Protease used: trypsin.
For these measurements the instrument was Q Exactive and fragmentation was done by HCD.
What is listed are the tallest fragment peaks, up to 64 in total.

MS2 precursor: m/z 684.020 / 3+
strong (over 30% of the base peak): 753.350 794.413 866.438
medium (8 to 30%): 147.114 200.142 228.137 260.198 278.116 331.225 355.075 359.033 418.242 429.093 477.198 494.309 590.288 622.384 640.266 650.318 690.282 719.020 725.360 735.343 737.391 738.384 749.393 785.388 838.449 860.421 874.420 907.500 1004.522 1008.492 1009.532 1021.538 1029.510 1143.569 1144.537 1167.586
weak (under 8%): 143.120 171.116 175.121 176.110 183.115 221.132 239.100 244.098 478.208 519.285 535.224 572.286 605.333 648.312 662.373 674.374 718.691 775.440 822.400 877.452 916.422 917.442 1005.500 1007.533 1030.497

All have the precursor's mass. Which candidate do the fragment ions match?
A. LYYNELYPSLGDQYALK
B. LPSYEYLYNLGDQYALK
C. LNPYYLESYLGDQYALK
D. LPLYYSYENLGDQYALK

Option B: LPSYEYLYNLGDQYALK. Tally of matched b and y ions: 5 for A, 10 for B, 6 for C and 7 for D.

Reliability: 0.99
Interpreted peaks: [(147.114, "y(1) +K"), (260.198, "y(2) +L"), (737.391, "y(6)"), (794.413, "y(7) +G"), (907.500, "y(8) +L"), (1021.538, "y(9) +N"), (590.288, "b(5)"), (753.350, "b(6) +Y"), (866.438, "b(7) +L"), (1029.510, "b(8) +Y"), (605.333, "y(5)-NH3"), (1004.522, "y(9)-NH3"), (1167.586, "y(10)-NH3"), (735.343, "b(6)-H2O"), (725.360, "a(6)"), (838.449, "a(7)"), (143.120, "LG-CO internal"), (171.116, "LG internal"), (200.142, "NL-CO internal"), (228.137, "NL internal"), (278.116, "YN internal"), (640.266, "PSYEY internal")]